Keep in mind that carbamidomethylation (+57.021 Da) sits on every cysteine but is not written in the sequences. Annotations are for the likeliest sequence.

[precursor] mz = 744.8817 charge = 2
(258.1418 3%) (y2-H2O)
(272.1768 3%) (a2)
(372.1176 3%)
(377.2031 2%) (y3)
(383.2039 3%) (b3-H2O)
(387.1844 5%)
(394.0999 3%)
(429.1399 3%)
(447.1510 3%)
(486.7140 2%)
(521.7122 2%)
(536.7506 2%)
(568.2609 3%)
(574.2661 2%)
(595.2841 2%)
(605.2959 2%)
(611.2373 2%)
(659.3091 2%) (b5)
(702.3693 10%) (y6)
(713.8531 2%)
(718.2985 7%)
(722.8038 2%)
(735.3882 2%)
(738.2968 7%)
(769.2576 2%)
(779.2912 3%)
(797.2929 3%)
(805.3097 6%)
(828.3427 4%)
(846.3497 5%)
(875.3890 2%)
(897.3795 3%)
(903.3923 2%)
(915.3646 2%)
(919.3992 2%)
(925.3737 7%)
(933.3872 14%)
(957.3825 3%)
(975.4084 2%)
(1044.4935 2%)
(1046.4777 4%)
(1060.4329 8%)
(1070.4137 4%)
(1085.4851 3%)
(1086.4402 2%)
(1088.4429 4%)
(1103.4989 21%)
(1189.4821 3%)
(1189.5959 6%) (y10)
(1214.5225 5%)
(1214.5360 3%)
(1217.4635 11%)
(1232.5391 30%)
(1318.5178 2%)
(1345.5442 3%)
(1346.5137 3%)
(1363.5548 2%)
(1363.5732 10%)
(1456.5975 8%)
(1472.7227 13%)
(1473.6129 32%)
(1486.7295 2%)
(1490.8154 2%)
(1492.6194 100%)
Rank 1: WITEEKPEVTEK
Chance of being right: 90%
Molecular formula: C67H105N15O23
Calculated monoisotopic mass: 1487.7508 Da
Share of listed intensity explained: 7%
Bonds covered: 4 of 11
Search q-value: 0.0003
Protein match: Dynein, axonemal, heavy chain 6 (Dnah6, E9Q0B6)
Protein positions: 479-490
Protein's organism: Mus musculus

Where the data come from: Taxon: Mus musculus. Peptides were produced with trypsin as the protease. Acquired on timsTOF Pro. Where isotope peaks gave a fragment's charge, it was converted to its singly charged m/z.